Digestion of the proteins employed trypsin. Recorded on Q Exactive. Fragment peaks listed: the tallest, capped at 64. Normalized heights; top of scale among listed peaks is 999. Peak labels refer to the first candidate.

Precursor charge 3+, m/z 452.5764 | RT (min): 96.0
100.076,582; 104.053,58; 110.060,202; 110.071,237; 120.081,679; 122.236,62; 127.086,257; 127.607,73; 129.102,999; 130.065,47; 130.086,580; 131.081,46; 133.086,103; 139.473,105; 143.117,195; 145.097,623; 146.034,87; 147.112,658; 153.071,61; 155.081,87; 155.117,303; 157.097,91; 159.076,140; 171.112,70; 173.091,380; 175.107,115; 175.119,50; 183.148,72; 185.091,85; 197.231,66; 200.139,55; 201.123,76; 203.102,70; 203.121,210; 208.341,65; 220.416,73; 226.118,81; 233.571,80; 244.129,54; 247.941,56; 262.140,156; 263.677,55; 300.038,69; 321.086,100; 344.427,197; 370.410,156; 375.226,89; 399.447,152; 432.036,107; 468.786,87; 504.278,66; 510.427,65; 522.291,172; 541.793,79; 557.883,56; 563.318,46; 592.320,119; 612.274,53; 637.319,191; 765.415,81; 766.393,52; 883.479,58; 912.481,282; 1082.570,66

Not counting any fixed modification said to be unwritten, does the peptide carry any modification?
No, none to report.

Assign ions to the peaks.
147.112 [y1] | 262.140 [y2] | 375.226 [y3] | 522.291 [y4] | 637.319 [y5] | 765.415 [y6] | 912.481 [y7] | 1082.570 [y9] | 541.793 [y9++] | 592.320 [y10++] | 173.091 [b2] | 129.102 [y1-H2O] | 130.086 [y1-NH3] | 244.129 [y2-H2O] | 504.278 [y4-H2O] | 155.081 [b2-H2O] | 145.097 [a2] | 131.081 [int. TG-CO] | 143.117 [int. GL-CO] | 159.076 [int. TG] | 171.112 [int. GL] | 175.107 [int. TT-CO] | 185.091 [int. TT-H2O] | 203.102 [int. TT] | 120.081 [imm(F)]

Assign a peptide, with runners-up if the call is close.
ATTGLFKDFIDK
Confidence: 99%

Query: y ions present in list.
y1, y2, y3, y4, y5, y6, y7, y9 and y10.

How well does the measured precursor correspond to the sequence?
Error -4.3 ppm vs. calculated m/z 452.5784.

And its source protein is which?
DNA polymerase (2, P03680, Bacillus phage), residues 355 to 366.

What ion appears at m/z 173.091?
m/z: 173.091 | Ion: b2 | Description: the first 2 residues (AT), charge 1+